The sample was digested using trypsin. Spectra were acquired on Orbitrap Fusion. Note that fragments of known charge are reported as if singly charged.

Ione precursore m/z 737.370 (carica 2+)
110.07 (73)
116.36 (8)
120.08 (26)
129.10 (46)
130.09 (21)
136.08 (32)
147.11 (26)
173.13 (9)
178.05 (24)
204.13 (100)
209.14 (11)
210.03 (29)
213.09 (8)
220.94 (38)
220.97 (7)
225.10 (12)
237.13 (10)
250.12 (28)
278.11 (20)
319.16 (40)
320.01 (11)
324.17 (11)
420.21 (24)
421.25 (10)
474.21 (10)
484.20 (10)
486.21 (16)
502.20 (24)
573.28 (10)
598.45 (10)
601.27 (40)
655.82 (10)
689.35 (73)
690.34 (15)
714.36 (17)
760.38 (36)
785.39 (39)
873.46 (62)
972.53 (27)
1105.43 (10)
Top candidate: NYSHVLAPATTN[Deamidated]GK
Est. probability: 99%
Also possible: n/a
Molecular formula: C64H100N18O22
Monoisotopic mass: 1472.7260 Da
Backbone bonds with an ion: 9 of 13
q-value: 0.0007
Interpreted peaks: 110.07 -> imm(H) | 129.10 -> y1-H2O | 130.09 -> y1-NH3 | 136.08 -> imm(Y) | 147.11 -> y1 | 204.13 -> y2 | 209.14 -> int(HV-CO) | 225.10 -> int(SH) | 237.13 -> int(HV) | 250.12 -> a2 | 278.11 -> b2 | 319.16 -> y3 | 324.17 -> int(SHV) | 420.21 -> y4 | 421.25 -> int(HVLA) | 474.21 -> a4 | 484.20 -> b4-H2O | 502.20 -> b4 | 601.27 -> b5 | 689.35 -> y7 | 714.36 -> b6 | 760.38 -> y8 | 785.39 -> b7 | 873.46 -> y9 | 972.53 -> y10